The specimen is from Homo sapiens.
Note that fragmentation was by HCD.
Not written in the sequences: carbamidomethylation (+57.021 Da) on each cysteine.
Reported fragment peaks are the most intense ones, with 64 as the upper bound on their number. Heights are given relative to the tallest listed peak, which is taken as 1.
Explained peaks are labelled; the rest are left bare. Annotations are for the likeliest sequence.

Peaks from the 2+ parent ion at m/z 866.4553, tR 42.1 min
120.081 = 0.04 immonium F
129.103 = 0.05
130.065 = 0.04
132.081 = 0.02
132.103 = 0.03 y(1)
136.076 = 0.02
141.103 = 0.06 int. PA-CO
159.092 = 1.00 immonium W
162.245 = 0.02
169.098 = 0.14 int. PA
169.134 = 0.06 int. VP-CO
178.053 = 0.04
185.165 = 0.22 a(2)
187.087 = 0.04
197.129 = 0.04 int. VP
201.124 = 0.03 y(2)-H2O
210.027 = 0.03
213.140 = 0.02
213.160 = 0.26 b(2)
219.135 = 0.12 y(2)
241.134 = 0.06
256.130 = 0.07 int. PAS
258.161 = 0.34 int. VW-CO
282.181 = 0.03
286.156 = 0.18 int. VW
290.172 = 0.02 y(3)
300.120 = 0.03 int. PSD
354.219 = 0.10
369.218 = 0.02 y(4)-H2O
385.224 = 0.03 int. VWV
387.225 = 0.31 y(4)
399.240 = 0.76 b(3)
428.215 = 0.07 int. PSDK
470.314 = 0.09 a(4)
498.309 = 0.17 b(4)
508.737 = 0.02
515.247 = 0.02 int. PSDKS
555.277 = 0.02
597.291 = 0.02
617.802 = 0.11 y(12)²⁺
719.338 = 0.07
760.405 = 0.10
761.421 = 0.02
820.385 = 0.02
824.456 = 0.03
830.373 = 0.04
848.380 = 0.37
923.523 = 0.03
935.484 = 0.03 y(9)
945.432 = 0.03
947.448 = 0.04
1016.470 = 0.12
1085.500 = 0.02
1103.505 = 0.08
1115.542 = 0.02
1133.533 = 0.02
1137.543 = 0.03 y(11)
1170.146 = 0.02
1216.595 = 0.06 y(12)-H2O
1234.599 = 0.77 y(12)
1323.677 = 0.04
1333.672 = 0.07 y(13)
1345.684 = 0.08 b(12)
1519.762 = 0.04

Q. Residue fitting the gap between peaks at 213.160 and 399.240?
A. The gap comes to 186.080. The residue that fits is tryptophan (W), residue mass 186.079.

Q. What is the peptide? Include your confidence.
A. LVWVPSDKSGFEPASL
Estimated confidence: 99%
Next best: -